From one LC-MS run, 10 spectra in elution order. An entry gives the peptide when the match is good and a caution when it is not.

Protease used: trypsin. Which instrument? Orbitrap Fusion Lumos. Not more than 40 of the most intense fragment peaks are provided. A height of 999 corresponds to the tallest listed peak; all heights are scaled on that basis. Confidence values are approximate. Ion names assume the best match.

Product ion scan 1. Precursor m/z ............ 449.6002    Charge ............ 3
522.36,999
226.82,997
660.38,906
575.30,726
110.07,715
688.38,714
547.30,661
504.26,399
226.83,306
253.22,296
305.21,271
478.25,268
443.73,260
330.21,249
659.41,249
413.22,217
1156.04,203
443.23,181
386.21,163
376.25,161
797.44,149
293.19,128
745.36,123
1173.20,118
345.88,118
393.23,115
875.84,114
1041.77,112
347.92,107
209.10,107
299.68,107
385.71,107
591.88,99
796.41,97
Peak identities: y2 (522.36) | a6 (660.38) | b5 (575.30) | immonium H (110.07) | b6 (688.38) | a5 (547.30) | b4 (504.26) | whole tag (305.21) | y3(2+) (330.21) | y3 (659.41) | b7(2+) (413.22) | AIHA internal (393.23) | HA internal (209.10)
Suggested sequence: RFAEAIHAK[+304.2071]
Confidence: secure, 98%
Modified residues: a TMTpro tag on K9 | Error: -0.3 ppm | Neutral mass: 1345.779 Da | Order not fixed by the main ion series: R1-E4, A8-K9

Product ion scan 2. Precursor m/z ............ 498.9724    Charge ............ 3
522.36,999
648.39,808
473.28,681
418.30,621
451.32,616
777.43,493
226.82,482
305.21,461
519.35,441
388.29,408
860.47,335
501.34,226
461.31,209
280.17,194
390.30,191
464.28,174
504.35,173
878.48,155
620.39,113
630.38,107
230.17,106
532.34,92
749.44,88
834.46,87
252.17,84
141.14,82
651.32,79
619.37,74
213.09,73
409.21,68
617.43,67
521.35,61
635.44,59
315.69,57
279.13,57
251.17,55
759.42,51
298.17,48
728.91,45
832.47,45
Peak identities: none
Suggested sequence: none found
Neutral mass: 1493.895 Da

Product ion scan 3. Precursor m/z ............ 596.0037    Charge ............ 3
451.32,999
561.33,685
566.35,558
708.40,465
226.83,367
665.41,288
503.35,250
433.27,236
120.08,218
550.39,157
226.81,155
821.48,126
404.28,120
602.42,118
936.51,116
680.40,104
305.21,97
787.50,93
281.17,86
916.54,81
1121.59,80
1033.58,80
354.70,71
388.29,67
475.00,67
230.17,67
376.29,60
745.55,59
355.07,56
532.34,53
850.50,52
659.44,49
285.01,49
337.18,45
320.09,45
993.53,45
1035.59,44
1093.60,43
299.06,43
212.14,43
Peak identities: y1 (451.32) | b2 (561.33) | y2 (566.35) | b3 (708.40) | y3 (665.41) | b1 (433.27) | immonium F (120.08) | b4 (821.48) | b5 (936.51) | a3 (680.40) | whole tag (305.21) | b7 (1121.59) | y5 (850.50) | b6 (993.53)
Suggested sequence: [+304.2071]-QQFLN[+0.9840]GQVDK[+304.2071]
Confidence: secure, 99%
Modified residues: a TMTpro tag on the N-terminus, deamidation on N5 and a TMTpro tag on K10 | Error: -1.4 ppm | Neutral mass: 1784.989 Da | Order not fixed by the main ion series: none

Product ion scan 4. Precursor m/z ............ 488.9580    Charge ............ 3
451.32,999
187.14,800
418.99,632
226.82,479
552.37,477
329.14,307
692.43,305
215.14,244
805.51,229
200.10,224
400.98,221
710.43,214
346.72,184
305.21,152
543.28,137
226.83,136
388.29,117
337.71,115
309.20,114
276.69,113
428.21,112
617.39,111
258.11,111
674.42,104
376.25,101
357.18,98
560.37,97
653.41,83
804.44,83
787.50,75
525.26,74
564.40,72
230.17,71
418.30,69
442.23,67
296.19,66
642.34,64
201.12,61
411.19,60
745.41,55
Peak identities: y1 (451.32) | a2 (187.14) | y2 (552.37) | AQE internal (329.14) | y4-H2O (692.43) | b2 (215.14) | y5-H2O (805.51) | AQ internal (200.10) | y4 (710.43) | y4-H2O(2+) (346.72) | whole tag (305.21) | b5 (543.28) | y2(2+) (276.69) | AQEV internal (428.21) | QE internal (258.11) | QEV internal (357.18) | y3 (653.41) | b5-H2O (525.26) | LAQE internal (442.23) | b6 (642.34)
Suggested sequence: TLAQEVLGTTK[+304.2071]
Confidence: secure, 99%
Modified residues: a TMTpro tag on K11 | Error: +0.1 ppm | Neutral mass: 1463.852 Da | Order not fixed by the main ion series: T1-L2, A3-E5

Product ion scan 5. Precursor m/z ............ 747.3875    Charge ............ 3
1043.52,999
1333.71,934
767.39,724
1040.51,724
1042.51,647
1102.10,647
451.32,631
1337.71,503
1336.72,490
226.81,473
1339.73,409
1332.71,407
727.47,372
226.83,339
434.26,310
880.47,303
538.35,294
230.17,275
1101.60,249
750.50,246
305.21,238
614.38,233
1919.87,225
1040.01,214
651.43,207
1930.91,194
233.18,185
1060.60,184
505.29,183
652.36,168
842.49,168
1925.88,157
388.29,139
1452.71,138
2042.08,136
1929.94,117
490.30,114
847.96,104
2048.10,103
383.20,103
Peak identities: y1 (451.32) | y2 (538.35) | y4 (750.50) | whole tag (305.21) | y3 (651.43) | b2 (490.30)
Suggested sequence: [+304.2071]-GQMNTSAETIDVLSK[+304.2071] with a potassium ion in place of a proton (+37.956 Da) (unlocalised)
Confidence: uncertain, 40%
Neutral mass: 2239.141 Da

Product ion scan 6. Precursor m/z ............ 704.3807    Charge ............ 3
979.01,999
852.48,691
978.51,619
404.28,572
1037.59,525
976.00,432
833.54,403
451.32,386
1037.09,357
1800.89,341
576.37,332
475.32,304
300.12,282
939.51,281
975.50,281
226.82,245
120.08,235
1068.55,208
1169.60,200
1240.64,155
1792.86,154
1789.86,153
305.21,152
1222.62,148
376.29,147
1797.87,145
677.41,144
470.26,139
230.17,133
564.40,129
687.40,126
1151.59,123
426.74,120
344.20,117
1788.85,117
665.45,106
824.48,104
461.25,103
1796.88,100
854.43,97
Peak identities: none
Suggested sequence: not identified
Neutral mass: 2110.120 Da

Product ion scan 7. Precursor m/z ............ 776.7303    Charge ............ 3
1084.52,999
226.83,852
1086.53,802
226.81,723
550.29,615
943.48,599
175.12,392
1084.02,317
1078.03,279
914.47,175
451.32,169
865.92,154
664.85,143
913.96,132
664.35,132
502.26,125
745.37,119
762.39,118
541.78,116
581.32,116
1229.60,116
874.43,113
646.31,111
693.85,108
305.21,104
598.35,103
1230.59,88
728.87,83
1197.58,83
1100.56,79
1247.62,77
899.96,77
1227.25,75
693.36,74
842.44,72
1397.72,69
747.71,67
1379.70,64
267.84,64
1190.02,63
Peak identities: y10(2+) (550.29) | y9 (943.48) | y1 (175.12) | b13(2+)+i (914.47) | y15-NH3(2+) (865.92) | y12(2+)+i (664.85) | b13(2+) (913.96) | y12(2+) (664.35) | y4 (502.26) | y10-NH3(2+) (541.78) | b2 (581.32) | b7 (1229.60) | y15(2+) (874.43) | y6 (646.31) | whole tag (305.21) | y13(2+) (728.87) | y11-NH3 (1197.58) | b8(2+) (693.36)
Suggested sequence: [+304.2071]-FEW[+3.9949]TEIDRPSLGSPTER
Confidence: probable, 85%
Modified residues: a TMTpro tag on the N-terminus and oxidation to kynurenine on W3 | Error: -1.2 ppm | Neutral mass: 2327.169 Da | Order not fixed by the main ion series: F1-E2, W3-T4, I6-D7, P9-L11, G12-S13, P14-E16

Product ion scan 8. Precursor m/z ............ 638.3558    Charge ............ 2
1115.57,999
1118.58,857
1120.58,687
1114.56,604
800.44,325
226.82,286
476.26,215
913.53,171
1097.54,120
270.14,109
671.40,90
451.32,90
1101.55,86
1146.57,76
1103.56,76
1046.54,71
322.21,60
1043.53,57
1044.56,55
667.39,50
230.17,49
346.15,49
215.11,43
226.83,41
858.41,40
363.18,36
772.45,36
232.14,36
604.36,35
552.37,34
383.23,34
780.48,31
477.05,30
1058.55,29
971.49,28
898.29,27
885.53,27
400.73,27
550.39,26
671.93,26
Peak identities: b5 (800.44) | y4 (476.26) | b6 (913.53) | b4 (671.40) | b7 (1044.56) | y3-NH3 (346.15) | y2-NH3 (215.11) | y8 (858.41) | y3 (363.18) | a5 (772.45) | y2 (232.14) | a6 (885.53)
Suggested sequence: [+304.2071]-LN[-17.0265]GVELMGR
Confidence: favoured, 70%
Neutral mass: 1274.697 Da

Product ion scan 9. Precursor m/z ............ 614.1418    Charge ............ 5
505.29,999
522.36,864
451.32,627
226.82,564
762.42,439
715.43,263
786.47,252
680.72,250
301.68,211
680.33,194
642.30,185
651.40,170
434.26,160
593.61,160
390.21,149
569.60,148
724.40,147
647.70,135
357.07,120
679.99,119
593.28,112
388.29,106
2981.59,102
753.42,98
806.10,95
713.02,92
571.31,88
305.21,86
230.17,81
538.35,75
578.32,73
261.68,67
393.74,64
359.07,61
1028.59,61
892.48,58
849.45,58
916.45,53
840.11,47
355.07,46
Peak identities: b2 (505.29) | y2 (522.36) | y1 (451.32) | b15(3+) (762.42) | b4 (715.43) | b5 (786.47) | b13(3+) (680.72) | y3 (651.40) | b1 (434.26) | b14(3+) (724.40) | b12(3+) (647.70) | b16(3+) (806.10) | whole tag (305.21) | y2(2+) (261.68) | b7 (1028.59)
Suggested sequence: [+304.2071]-EAPLAIELDHDK[+304.2071]VMNMQ[+0.9840]AK[+304.2071]
Confidence: secure, 98%
Modified residues: a TMTpro tag on the N-terminus, a TMTpro tag on K12, deamidation on Q17 and a TMTpro tag on K19 | Error: +0.5 ppm | Neutral mass: 3065.673 Da | Order not fixed by the main ion series: P3-L4, I6-E7, L8-K12

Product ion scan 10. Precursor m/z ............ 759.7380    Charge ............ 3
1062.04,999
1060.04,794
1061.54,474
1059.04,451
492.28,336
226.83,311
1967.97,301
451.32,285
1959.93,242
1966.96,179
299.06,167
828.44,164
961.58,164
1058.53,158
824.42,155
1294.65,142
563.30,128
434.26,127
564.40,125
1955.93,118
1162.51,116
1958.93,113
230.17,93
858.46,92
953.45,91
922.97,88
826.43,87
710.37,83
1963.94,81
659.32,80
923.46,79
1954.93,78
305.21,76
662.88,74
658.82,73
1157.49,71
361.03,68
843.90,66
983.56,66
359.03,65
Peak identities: none
Suggested sequence: unidentified
Neutral mass: 2276.192 Da